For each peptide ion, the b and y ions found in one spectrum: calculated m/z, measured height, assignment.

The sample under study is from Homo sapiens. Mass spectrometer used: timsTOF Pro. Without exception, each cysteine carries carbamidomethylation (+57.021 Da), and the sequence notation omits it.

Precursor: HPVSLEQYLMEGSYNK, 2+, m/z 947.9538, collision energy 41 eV
235.119 1000 <b2+>
261.156 424 <y2+>
334.187 91 <b3+>
421.219 341 <b4+>
424.219 492 <y3+>
511.251 515 <y4+>
534.303 333 <b5+>
568.273 697 <y5+>
663.346 205 <b6+>
697.315 492 <y6+>
791.405 288 <b7+>
828.356 341 <y7+>
941.440 409 <y8+>
954.468 311 <b8+>
1067.552 83 <b9+>
1104.503 265 <y9+>
1232.562 212 <y10+>
1327.635 379 <b11+>
1361.604 333 <y11+>
1471.689 99 <b13+>

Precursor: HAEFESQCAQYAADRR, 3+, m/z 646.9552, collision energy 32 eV
209.103 329 <b2+>
294.664 562 <y5++>
331.220 240 <y2+>
338.146 445 <b3+>
446.247 418 <y3+>
485.214 164 <b4+>
517.284 151 <y4+>
555.759 671 <y9++>
588.321 534 <y5+>
594.741 431 <b10++>
614.257 110 <b5+>
619.788 521 <y10++>
663.304 568 <y11++>
676.272 493 <b11++>
701.289 644 <b6+>
727.826 343 <y12++>
751.385 431 <y6+>
801.360 473 <y13++>
829.348 267 <b7+>
865.881 665 <y14++>
879.443 89 <y7+>
882.873 151 <b15++>
901.400 1000 <y15++>
950.480 288 <y8+>
1110.511 377 <y9+>
1188.474 171 <b10+>

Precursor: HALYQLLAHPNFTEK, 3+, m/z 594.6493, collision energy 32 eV
209.103 344 <b2+>
307.158 339 <b5++>
322.187 469 <b3+>
363.700 317 <b6++>
368.187 313 <y6++>
377.203 526 <y3+>
436.717 313 <y7++>
472.235 396 <y8++>
485.251 370 <b4+>
524.271 104 <y4+>
524.290 483 <b9++>
528.777 174 <y9++>
585.319 661 <y10++>
613.309 756 <b5+>
629.838 265 <b11++>
638.314 296 <y5+>
649.349 469 <y11++>
703.372 370 <b12++>
726.393 330 <b6+>
730.880 317 <y12++>
735.367 1000 <y6+>
787.422 330 <y13++>
822.941 209 <y14++>
839.477 565 <b7+>
872.426 265 <y7+>
910.515 200 <b8+>
943.463 235 <y8+>
1047.573 87 <b9+>
1056.547 296 <y9+>

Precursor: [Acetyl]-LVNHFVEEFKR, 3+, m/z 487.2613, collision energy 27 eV
303.214 283 <y2+>
354.687 366 <y5++>
369.213 484 <b3+>
450.282 232 <y3+>
477.756 339 <y7++>
506.272 500 <b4+>
546.285 1000 <y8++>
579.325 540 <y4+>
603.307 603 <y9++>
652.841 413 <y10++>
653.341 693 <b5+>
708.367 685 <y5+>
752.409 181 <b6+>
807.436 599 <y6+>
881.452 114 <b7+>
954.504 382 <y7+>
1091.563 122 <y8+>